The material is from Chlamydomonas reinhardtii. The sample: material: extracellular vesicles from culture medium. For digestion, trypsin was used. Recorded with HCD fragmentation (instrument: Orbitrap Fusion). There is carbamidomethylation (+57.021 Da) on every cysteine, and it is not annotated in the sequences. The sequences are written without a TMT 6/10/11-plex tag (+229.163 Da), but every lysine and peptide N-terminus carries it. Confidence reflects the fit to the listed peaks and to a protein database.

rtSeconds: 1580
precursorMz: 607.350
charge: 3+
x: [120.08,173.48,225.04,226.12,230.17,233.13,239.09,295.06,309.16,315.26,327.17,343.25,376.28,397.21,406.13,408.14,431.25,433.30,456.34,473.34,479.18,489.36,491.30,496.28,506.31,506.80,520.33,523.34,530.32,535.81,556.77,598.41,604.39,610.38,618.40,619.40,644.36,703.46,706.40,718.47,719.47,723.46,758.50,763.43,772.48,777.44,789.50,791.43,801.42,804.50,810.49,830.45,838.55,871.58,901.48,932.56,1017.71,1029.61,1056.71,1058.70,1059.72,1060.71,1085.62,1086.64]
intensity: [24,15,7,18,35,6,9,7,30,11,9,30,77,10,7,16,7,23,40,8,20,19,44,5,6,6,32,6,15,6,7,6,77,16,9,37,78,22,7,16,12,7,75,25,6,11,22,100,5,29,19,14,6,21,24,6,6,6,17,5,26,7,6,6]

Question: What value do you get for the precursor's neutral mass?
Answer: (m/z − 1.00728) × 3 = 1819.028 Da.

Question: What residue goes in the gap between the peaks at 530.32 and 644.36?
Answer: The gap comes to 114.04. The residue that fits is asparagine (N), residue mass 114.04.

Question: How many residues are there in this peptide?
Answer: It has 12 residues.

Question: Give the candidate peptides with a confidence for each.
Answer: NSVNFPQTVLDK (confidence 99%)

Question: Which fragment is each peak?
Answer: 791.43 -> b5, 644.36 -> b4, 604.39 -> y3, 376.28 -> y1, 491.30 -> y2, 230.17 -> cleaved tag, 309.16 -> PQT-H2O internal, 804.50 -> y5, 763.43 -> a5, 120.08 -> Imm-F, 703.46 -> y4, 530.32 -> b3, 327.17 -> PQT internal, 431.25 -> b2, 1029.61 -> y7, 506.31 -> y7-H2O^2, 932.56 -> y6, 506.80 -> y7-NH3^2

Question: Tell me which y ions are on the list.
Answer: y1, y2, y3, y4, y5, y6 and y7.

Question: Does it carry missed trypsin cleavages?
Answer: There are none.

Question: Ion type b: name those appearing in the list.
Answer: b2, b3, b4 and b5.

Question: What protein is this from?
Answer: Phosphoglycerate dehydrogenase (CHLRE_07g344400v5, A0A2K3DKV5), residues 397 to 408.